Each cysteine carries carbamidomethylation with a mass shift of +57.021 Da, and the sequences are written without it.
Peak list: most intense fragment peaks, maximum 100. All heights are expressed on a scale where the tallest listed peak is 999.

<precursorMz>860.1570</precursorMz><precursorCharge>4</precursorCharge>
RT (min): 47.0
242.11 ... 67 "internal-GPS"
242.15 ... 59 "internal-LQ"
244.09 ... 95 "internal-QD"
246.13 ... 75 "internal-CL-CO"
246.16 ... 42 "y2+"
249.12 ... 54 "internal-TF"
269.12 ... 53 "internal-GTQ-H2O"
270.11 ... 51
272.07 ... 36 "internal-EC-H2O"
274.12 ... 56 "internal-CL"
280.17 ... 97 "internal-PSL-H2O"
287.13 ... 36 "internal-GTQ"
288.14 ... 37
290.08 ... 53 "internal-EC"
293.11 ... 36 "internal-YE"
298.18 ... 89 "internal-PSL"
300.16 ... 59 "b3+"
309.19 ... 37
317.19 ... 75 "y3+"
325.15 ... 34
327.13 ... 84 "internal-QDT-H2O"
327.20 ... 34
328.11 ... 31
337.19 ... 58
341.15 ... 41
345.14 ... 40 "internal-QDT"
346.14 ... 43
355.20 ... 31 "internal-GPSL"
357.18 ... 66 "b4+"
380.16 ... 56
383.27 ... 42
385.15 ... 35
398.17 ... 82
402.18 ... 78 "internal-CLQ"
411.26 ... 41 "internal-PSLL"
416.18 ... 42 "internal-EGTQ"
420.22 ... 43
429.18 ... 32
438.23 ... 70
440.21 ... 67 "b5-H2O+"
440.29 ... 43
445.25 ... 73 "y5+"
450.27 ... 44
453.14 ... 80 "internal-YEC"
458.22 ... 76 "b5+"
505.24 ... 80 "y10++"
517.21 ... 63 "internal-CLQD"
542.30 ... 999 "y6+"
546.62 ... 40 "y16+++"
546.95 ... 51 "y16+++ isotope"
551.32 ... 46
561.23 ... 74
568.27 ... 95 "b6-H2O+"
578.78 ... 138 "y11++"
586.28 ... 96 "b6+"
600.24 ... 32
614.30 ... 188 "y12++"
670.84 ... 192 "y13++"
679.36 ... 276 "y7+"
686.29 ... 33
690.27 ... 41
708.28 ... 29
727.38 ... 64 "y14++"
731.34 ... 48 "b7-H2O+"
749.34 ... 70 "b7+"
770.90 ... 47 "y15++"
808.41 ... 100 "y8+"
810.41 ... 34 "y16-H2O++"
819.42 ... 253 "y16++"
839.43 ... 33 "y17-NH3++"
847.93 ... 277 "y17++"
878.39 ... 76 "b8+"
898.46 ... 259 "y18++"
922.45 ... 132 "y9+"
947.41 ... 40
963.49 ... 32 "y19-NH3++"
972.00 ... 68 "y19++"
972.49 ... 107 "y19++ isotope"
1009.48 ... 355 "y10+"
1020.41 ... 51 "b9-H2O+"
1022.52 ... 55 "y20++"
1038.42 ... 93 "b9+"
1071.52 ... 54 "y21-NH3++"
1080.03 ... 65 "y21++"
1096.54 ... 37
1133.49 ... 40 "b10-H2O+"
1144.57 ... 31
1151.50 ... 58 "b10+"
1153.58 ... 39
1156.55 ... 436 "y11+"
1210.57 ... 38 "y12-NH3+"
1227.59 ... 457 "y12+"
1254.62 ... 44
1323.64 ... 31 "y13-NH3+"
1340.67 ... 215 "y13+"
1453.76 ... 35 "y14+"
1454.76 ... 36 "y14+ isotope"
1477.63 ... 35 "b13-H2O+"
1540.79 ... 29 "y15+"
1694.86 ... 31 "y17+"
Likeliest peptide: AVEGTQYECLQDTFTGPSLLAFSNEHPGAAAR
Certainty: secure, 99%
Modifications: only the fixed ones | Theoretical neutral mass: 3436.5994 Da | Precursor error: -0.1 ppm | Share of listed intensity explained: 86% | Backbone bonds with an ion: 27 of 31 | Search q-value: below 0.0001 | Source protein: Large ribosomal subunit protein uL10 (rplJ, B6ENR5) | Protein's organism: Aliivibrio salmonicida | Measured neutral mass: 3436.599 Da | Order taken from the database: A1-E3, G28-A29, A31-R32

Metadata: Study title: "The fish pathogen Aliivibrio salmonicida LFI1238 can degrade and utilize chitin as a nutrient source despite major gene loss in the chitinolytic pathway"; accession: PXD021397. Organism(s): Aliivibrio salmonicida LFI1238. Experimental condition: strain: LFI1238; medium: minimal medium with 1% beta-chitin as sole carbon source; time: mid-exponential phase. The proteins underwent trypsin digestion. Spectra were acquired by HCD fragmentation; the instrument was Q Exactive.